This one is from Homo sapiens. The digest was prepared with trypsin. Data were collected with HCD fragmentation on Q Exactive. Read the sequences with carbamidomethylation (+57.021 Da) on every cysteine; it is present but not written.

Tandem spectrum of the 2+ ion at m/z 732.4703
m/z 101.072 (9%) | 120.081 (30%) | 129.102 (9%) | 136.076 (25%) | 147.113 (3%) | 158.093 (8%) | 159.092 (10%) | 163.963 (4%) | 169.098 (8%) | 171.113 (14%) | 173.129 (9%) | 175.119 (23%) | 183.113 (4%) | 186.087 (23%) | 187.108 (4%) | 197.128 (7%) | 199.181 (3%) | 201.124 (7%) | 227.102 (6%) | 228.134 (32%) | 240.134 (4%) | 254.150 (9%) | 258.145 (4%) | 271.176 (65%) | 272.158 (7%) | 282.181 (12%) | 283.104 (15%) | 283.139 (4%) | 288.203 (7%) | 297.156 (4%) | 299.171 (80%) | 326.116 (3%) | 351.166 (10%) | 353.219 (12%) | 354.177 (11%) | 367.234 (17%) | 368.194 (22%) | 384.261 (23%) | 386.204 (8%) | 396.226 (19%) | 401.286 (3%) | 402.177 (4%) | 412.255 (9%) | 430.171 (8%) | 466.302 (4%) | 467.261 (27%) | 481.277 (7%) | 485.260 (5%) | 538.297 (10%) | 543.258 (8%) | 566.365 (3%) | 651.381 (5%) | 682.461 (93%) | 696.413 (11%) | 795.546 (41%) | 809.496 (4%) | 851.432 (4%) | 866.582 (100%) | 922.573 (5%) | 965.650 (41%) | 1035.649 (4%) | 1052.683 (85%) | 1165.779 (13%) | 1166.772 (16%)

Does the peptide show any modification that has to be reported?
None to report.

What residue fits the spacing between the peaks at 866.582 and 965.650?
The gap comes to 99.068. The residue that fits is valine (V), residue mass 99.068.

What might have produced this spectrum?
{"IGGALSVALPALLLR": 0.99}

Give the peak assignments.
158.093	y1-NH3
169.098	int(PA)
171.113	b2
173.129	int(LS-CO)
175.119	y1
183.113	int(LS-H2O)
186.087	int(GGA)
187.108	int(SV)
201.124	int(LS)
228.134	b3
240.134	int(SVA-H2O)
254.150	int(ALS-H2O)
258.145	int(SVA)
271.176	y2-NH3
272.158	int(ALS)
282.181	int(ALP)
288.203	y2
299.171	b4
353.219	int(ALPA)
384.261	y3-NH3
401.286	y3
412.255	b5
481.277	b6-H2O
651.381	b8-H2O
682.461	y6
795.546	y7
866.582	y8
965.650	y9
1035.649	y10-NH3
1052.683	y10

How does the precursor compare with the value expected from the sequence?
With a calculated m/z of 732.4690, the error comes to +1.7 ppm.

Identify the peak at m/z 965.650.
m/z: 965.650 | Ion: y9 | Description: the last 9 residues (VALPALLLR), charge 1+